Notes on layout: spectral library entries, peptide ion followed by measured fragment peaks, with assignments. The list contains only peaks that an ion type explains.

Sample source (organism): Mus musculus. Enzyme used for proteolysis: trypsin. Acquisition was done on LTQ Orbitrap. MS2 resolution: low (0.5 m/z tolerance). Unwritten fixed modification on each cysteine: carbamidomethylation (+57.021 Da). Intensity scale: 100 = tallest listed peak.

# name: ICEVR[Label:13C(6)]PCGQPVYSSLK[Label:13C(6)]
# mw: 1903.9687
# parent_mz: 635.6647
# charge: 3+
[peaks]
(274.2, 5) [b(2)]
(400.2, 5) [y(7)^2+]
(403.2, 3) [b(3)]
(553.7, 10) [b(9)^2+]
(598.1, 8) [y(15)^3+]
(603.4, 2) [y(5)]
(621.5, 4) [y(11)^2+]
(664.4, 2) [b(5)]
(702.6, 9) [y(12)^2+ or y(6)]
(752.2, 24) [y(13)^2+]
(799.5, 11) [y(7)]
(800.4, 3) [y(7) isotope]
(816.6, 100) [y(14)^2+]
(896.7, 37) [y(15)^2+]
Estimated confidence: 99%

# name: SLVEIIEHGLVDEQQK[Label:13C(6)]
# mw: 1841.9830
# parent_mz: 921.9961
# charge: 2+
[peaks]
(520.4, 24) [y(4)-H2O]
(538.4, 44) [y(4)]
(542.3, 14) [b(5)]
(653.4, 49) [y(5)]
(708.0, 14) [y(12)^2+]
(752.5, 23) [y(6)]
(772.5, 15) [y(13)^2+]
(822.1, 24) [y(14)^2+]
(865.2, 43) [y(7)]
(913.1, 60) [precursor-H2O^2+]
(978.5, 15) [b(9)]
(1059.7, 58) [y(9)]
(1091.7, 35) [b(10)]
(1170.6, 19) [y(10)-H2O]
(1188.6, 46) [y(10)]
(1190.6, 70) [b(11)]
(1191.7, 13) [b(11) isotope]
(1301.6, 46) [y(11)]
(1305.7, 100) [b(12)]
(1434.7, 30) [b(13)]
(1543.8, 12) [y(13)]
(1562.8, 20) [b(14)]
Estimated confidence: 99%